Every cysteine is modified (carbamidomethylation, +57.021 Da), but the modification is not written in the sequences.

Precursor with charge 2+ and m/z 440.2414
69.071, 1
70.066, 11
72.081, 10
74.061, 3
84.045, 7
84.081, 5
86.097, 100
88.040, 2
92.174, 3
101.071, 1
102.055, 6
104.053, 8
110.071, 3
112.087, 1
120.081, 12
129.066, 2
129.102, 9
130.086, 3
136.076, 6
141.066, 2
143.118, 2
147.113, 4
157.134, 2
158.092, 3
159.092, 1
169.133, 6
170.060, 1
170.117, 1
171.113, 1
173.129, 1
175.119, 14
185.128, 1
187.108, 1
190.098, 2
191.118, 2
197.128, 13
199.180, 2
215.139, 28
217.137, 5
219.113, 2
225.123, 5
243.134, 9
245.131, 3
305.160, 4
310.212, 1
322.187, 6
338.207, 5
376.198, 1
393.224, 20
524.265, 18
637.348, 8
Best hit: ELLMAFR, 0.99
Modified residues: none; Theoretical neutral mass: 878.4684 Da; Error: -0.2 ppm; Explained intensity: 73%; Protein match: Chaperone protein DnaJ (dnaJ, B6EJZ3); Protein's organism: Aliivibrio salmonicida
Assignments: 84.045 imm. E-18, 86.097 imm. L/I, 102.055 a1, 104.053 imm. M, 112.087 imm. R-17, 120.081 imm. F, 158.092 y1-17, 175.119 y1, 191.118 internal AF-28, 215.139 a2, 217.137 internal LM-28, 219.113 internal AF, 225.123 b2-18, 243.134 b2, 245.131 internal LM, 305.160 y2-17, 322.187 y2, 338.207 b3-18, 376.198 y3-17, 393.224 y3, 524.265 y4, 637.348 y5

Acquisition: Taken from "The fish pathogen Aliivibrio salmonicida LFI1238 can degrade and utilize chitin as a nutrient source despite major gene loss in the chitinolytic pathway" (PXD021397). Sample origin: Aliivibrio salmonicida LFI1238. Cultures in minimal medium with 1% beta-chitin harvested at mid-exponential phase; supernatant, pellet and chitin-bound fractions; BugBuster lysis, TCA precipitation, short SDS-gel cleanup, in-gel trypsin digestion, C18 ZipTip; label-free LC-MS/MS on Q Exactive. Recorded for this sample: strain: LFI1238; medium: minimal medium with 1% beta-chitin as sole carbon source; time: mid-exponential phase. The proteins had been digested by trypsin. The spectra come from Q Exactive, and fragmentation was by HCD.